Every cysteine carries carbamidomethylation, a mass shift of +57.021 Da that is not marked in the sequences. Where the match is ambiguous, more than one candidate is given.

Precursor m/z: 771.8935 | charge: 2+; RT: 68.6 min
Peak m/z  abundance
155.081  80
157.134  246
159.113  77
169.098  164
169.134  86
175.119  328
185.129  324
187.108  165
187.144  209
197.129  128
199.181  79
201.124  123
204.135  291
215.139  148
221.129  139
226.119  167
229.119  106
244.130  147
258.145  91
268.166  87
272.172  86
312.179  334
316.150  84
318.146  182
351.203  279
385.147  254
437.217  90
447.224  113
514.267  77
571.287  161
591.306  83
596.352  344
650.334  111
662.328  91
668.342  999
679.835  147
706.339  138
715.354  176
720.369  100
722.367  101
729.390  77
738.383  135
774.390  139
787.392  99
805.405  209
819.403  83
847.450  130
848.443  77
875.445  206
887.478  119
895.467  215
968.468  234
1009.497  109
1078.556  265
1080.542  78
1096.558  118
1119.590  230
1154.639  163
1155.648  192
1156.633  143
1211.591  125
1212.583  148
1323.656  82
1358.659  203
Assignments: 155.081 is int(PG), 157.134 is a2, 185.129 is b2, 187.108 is y2-NH3, 204.135 is y2, 244.130 is int(DK), 318.146 is int(PGY), 351.203 is y3, 447.224 is b4, 514.267 is y4, 571.287 is y5, 668.342 is y6, 679.835 is y11++, 706.339 is y12-H2O++, 715.354 is y12++, 720.369 is b6-H2O, 738.383 is b6, 805.405 is y7, 847.450 is a7, 875.445 is b7, 968.468 is y8, 1096.558 is y9, 1211.591 is y10, 1358.659 is y11
Peptide: IAFDKYHPGYFGK
Probability: 0.99
Modified residues: none; Chemical formula: C76H103N17O18; Mass error: +3.7 ppm; Matched intensity: 47%; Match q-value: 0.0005; Order not fixed by the main ion series: G12-K13

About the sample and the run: The peptides result from digestion with trypsin. Spectra from Q Exactive.